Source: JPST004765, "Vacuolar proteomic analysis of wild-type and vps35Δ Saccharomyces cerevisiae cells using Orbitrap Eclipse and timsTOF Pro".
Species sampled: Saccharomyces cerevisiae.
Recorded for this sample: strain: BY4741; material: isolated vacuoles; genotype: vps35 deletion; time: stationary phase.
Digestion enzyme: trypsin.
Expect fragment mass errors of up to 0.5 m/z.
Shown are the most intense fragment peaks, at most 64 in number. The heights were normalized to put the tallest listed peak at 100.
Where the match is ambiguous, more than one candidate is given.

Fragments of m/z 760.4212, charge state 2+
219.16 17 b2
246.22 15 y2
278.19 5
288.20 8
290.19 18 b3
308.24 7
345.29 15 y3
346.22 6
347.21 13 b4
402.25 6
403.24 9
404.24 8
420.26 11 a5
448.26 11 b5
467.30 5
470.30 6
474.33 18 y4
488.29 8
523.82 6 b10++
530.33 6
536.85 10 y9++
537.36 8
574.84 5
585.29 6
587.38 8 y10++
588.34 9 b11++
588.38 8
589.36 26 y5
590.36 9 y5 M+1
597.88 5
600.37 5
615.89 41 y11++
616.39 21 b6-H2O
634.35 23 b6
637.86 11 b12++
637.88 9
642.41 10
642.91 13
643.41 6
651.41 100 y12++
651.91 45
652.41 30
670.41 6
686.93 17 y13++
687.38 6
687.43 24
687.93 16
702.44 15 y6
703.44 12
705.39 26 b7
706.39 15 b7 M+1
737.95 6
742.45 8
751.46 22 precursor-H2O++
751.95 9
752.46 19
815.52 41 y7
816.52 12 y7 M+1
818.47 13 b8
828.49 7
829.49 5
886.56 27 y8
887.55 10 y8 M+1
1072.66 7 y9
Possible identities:
  FAAGTK[Carboxymethyl]ALLDEVVK [75%]
Measured neutral mass: 1518.828 Da